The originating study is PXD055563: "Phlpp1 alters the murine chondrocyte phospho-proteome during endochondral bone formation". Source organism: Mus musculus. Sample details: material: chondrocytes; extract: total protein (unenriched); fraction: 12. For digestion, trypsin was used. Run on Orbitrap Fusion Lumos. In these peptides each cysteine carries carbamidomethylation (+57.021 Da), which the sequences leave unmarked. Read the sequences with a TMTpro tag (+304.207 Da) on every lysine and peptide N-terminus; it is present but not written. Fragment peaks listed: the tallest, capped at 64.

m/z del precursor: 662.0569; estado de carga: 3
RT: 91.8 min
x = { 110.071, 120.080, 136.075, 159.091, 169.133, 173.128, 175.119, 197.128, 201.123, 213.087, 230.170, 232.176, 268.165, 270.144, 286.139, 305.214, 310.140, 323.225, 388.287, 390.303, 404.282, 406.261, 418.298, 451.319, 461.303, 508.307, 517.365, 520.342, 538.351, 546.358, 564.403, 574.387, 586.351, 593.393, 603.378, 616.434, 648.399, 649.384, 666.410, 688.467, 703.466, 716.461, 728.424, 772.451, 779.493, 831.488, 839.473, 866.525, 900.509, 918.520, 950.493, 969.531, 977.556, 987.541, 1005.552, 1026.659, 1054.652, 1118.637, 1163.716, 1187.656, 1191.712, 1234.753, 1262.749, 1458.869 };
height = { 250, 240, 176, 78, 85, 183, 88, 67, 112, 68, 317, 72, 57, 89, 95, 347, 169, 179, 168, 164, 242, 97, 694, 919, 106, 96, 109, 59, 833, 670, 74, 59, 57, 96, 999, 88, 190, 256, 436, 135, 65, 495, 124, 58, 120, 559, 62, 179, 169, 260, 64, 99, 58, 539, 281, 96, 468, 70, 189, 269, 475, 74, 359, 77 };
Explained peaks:
451.319  y1
538.351  y2
666.410  y3
779.493  y4
866.525  y5
418.298  b1
546.358  b2
603.378  b3
716.461  b4
831.488  b5
918.520  b6
1005.552  b7
1118.637  b8
520.342  y2-H2O
648.399  y3-H2O
649.384  y3-NH3
586.351  b3-NH3
900.509  b6-H2O
987.541  b7-H2O
1187.656  b9-H2O
390.303  a1
688.467  a4
977.556  a7
173.128  internal-SL-CO
201.123  internal-SL
286.139  internal-GLD
305.214  whole tag
Assignment: IQGLDSSLSLQSK - 99%
Theoretical neutral mass: 1983.1498 Da
Precursor error: -0.4 ppm
Share of listed intensity explained: 63%
Bonds covered: 12 of 12
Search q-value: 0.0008
Protein: Intermembrane lipid transfer protein VPS13C (Vps13c, Q8BX70)
Species: Mus musculus
Neutral mass: 1983.149 Da